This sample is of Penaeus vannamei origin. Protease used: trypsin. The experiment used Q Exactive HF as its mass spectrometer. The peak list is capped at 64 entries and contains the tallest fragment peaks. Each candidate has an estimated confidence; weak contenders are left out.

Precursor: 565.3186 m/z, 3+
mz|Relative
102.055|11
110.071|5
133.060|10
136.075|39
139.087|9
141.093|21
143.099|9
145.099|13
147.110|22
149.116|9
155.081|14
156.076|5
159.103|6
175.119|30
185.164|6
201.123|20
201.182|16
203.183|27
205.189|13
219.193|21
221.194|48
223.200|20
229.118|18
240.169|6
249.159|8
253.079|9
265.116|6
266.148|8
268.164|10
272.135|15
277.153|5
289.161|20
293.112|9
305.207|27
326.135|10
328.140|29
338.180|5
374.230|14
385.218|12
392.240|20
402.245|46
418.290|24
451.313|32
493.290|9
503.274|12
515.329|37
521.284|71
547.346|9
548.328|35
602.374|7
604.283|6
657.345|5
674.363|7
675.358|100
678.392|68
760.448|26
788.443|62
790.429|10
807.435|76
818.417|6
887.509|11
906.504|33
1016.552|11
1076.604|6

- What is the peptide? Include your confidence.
  [+304.2054]-SEPGLVEYILNR [0.99]

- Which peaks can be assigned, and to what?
  675.358: b4
807.435: y6
521.284: b2
678.392: y5
788.443: b5
402.245: y3
136.075: Y immonium
515.329: y4
906.504: y7
175.119: y1
760.448: a5
392.240: b1
289.161: y2
201.123: int(VE-CO)
229.118: int(VE)
272.135: y2-NH3
155.081: int(PG)
385.218: y3-NH3
503.274: b2-H2O
887.509: b6
1016.552: b7
102.055: E immonium
268.164: int(PGL)
493.290: a2
293.112: int(EY)
249.159: int(YI-CO)
1076.604: y9
265.116: int(EY-CO)
277.153: int(YI)
657.345: b4-H2O